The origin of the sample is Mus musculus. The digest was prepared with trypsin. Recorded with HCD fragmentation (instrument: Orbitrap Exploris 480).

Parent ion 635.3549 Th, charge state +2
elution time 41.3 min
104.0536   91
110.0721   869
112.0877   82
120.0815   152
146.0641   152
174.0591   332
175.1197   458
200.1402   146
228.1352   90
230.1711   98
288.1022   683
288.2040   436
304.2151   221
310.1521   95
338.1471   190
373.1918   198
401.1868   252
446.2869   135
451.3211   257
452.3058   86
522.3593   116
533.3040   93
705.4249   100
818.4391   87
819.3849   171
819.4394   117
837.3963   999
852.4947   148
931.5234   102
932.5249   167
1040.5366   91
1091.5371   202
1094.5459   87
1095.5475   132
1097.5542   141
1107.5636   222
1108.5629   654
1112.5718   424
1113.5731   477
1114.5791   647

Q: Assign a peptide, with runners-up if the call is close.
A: {"(ac)-MNIFDRK(tmtpro)": "highly likely"}

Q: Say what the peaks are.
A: 104.0536 -> imm M, 112.0877 -> imm R-NH3, 120.0815 -> imm F, 146.0641 -> a1, 174.0591 -> b1, 288.1022 -> b2, 373.1918 -> a3, 401.1868 -> b3, 451.3211 -> y1, 705.4249 -> y3-NH3, 819.3849 -> b6, 852.4947 -> y4-NH3

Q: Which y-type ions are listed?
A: y1.

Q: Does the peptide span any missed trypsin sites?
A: Cleavage was missed after R6, for a total of 1.

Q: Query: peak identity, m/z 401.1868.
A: The peak at m/z 401.1868 is b3: the first 3 residues (MNI), charge 1+.